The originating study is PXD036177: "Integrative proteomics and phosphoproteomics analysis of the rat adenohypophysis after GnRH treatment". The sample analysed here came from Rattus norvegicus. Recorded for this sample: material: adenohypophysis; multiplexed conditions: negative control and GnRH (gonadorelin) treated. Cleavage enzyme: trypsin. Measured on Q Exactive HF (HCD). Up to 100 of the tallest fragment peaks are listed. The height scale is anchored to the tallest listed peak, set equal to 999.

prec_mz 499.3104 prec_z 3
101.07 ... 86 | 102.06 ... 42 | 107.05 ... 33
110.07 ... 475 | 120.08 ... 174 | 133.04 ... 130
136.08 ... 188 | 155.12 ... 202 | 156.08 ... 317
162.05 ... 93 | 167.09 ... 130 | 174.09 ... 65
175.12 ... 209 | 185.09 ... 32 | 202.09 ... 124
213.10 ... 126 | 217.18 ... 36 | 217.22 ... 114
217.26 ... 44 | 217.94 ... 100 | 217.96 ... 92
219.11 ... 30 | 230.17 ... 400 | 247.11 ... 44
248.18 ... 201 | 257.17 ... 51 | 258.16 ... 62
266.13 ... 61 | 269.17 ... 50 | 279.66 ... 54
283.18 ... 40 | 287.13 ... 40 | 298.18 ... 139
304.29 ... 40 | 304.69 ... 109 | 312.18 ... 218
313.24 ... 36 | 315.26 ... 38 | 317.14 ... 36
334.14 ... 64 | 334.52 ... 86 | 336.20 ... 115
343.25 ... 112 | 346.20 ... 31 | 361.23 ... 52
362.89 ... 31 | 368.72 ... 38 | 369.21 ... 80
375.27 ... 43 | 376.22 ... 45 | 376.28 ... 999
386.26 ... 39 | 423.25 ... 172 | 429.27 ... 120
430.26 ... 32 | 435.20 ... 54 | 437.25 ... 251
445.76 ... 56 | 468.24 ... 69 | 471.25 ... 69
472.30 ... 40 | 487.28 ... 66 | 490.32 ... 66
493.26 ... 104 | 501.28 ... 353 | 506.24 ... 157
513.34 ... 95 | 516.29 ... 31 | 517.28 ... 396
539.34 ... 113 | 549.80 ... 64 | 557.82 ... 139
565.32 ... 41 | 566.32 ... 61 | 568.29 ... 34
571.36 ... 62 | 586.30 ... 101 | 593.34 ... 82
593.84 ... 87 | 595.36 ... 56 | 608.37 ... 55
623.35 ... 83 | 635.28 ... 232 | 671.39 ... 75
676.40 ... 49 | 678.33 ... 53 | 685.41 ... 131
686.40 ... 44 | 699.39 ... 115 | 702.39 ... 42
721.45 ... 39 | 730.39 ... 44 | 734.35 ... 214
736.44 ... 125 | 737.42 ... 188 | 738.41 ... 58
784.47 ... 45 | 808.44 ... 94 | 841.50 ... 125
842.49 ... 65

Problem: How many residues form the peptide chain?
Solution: 9 residues long.

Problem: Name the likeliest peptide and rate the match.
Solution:
1. (+229.16)-VHAALVYHK(+229.16) (probable)

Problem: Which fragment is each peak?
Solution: 376.28 y1 | 513.34 y2 | 257.17 y2^2 | 676.40 y3 | 269.17 b3^2 | 608.37 b4 | 304.69 b4^2 | 721.45 b5 | 361.23 b5^2 | 110.07 Imm-H | 136.08 Imm-Y | 230.17 cleaved tag